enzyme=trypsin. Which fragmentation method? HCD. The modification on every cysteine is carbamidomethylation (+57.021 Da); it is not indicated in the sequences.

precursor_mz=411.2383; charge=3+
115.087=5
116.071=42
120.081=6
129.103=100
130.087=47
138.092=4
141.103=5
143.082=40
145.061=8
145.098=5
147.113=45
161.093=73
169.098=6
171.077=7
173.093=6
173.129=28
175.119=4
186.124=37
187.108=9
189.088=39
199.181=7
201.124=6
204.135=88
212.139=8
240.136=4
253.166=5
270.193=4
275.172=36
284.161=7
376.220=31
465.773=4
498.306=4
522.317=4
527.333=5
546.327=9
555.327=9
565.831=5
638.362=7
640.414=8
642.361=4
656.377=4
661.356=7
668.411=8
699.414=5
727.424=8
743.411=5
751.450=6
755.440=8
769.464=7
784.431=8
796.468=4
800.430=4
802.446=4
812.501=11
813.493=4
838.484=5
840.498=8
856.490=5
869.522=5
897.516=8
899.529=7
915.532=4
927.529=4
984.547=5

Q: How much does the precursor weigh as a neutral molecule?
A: That works out to 1230.693 Da: (m/z − 1.00728) × 3.

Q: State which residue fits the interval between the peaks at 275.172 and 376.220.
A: Delta = 101.048; match: threonine (T) (residue mass 101.048).

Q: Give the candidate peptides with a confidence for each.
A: TSILRDGITAGK (prob. 0.99)

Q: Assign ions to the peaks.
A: 129.103 y1-H2O; 130.087 y1-NH3; 138.092 y3(2+); 145.098 int TA-CO; 147.113 y1; 161.093 a2; 171.077 b2-H2O; 173.093 int TA; 173.129 int SI-CO; 186.124 y2-H2O; 187.108 y2-NH3; 189.088 b2; 201.124 int SI; 204.135 y2; 270.193 int LR; 275.172 y3; 284.161 b3-H2O; 376.220 y4; 465.773 y9(2+); 498.306 int ILRD; 522.317 y10(2+); 546.327 y6; 565.831 y11(2+); 661.356 y7; 743.411 b7; 800.430 y8-NH3; 838.484 b8-H2O; 856.490 b8

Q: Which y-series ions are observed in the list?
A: y1, y2, y3, y4, y6, y7, y9, y10 and y11.

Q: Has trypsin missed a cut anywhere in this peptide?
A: 1, after R5.

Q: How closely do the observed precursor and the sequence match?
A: Taking 411.2383 as the calculated m/z, the error equals -0.1 ppm.

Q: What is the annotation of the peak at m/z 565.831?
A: Assignment for m/z 565.831: y11(2+), i.e. the last 11 residues (SILRDGITAGK), charge 2+.